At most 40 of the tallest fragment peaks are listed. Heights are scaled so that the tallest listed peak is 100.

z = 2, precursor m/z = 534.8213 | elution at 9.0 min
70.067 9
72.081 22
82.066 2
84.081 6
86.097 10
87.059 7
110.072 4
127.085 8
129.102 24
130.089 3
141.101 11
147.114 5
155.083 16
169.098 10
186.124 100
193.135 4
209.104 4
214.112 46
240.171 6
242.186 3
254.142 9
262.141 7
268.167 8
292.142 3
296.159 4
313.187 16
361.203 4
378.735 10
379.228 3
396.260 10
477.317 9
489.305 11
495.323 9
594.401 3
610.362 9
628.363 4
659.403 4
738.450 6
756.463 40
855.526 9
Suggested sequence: NVVPGIKVDK, near certain, 99%
Molecular formula: C48H85N13O14
Theoretical neutral mass: 1067.6339 Da
Bonds covered: 7 of 9
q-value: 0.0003
Precursor neutral mass: 1067.628 Da
Order not shown by the fragments: N1-V2, G5-I6
Identified fragments: P immonium = 70.07 | V immonium = 72.08 | K-NH3 immonium = 84.08 | L/I immonium = 86.10 | a1+ = 87.06 | PG-CO internal = 127.09 | y1-H2O+ = 129.10 | y1-NH3+ = 130.09 | y1+ = 147.11 | PG internal = 155.08 | a2+ = 186.12 | b2+ = 214.11 | IK internal = 242.19 | y2+ = 262.14 | PGI internal = 268.17 | b3-NH3+ = 296.16 | b3+ = 313.19 | y3+ = 361.20 | y7++ = 378.74 | PGIK internal = 396.26 | y4+ = 489.31 | PGIKV internal = 495.32 | PGIKVD internal = 610.36 | y6+ = 659.40 | y7-H2O+ = 738.45 | y7+ = 756.46 | y8+ = 855.53

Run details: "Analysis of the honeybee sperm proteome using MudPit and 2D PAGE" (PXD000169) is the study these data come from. Taxon: Apis mellifera. Semen from mature males pooled, sperm pelleted by repeated centrifugation in Hayes solution; trypsin digestion; MudPIT: strong cation exchange then C18 reverse-phase HPLC on Agilent QTOF; 2D PAGE spots on C18 with Agilent ion trap. The proteins underwent trypsin digestion.